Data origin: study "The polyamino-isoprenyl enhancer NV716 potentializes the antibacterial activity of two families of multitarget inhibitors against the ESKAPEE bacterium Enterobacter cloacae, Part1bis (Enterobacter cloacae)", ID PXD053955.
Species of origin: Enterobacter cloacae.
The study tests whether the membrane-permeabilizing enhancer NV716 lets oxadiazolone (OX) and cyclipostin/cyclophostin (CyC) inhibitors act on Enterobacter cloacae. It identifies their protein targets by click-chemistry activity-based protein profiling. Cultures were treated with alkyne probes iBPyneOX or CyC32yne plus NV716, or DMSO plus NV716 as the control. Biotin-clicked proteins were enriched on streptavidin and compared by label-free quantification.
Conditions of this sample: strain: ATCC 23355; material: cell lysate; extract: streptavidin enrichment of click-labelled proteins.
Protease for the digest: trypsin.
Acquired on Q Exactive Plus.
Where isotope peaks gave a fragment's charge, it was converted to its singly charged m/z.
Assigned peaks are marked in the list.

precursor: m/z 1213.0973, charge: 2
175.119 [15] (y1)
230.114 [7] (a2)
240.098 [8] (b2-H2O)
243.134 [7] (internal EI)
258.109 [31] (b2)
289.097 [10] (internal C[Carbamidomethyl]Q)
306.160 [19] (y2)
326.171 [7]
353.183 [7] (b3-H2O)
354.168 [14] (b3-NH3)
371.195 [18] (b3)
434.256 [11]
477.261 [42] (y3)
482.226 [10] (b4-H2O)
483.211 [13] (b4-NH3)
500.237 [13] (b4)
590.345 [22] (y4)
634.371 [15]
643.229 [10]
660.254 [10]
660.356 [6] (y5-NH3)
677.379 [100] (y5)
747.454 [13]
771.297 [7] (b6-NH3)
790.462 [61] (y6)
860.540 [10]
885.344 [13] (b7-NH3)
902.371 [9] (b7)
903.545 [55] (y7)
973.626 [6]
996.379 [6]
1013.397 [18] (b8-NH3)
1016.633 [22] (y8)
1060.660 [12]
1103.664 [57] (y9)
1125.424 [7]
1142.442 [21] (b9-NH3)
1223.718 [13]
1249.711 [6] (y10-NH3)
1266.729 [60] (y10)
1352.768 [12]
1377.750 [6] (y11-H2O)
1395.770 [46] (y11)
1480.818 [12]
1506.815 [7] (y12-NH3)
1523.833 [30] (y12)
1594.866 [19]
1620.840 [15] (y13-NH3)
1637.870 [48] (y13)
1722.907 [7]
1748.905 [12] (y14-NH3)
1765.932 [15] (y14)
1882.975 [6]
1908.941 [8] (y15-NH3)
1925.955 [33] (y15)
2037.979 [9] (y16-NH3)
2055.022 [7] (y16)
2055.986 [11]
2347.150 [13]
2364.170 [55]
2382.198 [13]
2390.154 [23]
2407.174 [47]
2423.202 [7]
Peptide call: QEIEC[Carbamidomethyl]QNQEYSLLLSIK[Carbamyl]MR (confidence 90%)
PTMs: carbamidomethylation on C5 and carbamylation on K17 | Formula: C102H169N29O35S2 | Intensity explained: 72% | Bond coverage: 17 of 18 | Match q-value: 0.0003 | Protein: Keratin, type I cytoskeletal 9 (KRT9, P35527) | Species: Homo sapiens | Precursor neutral mass: 2424.180 Da | Residues whose order the peaks leave open: Q1-E2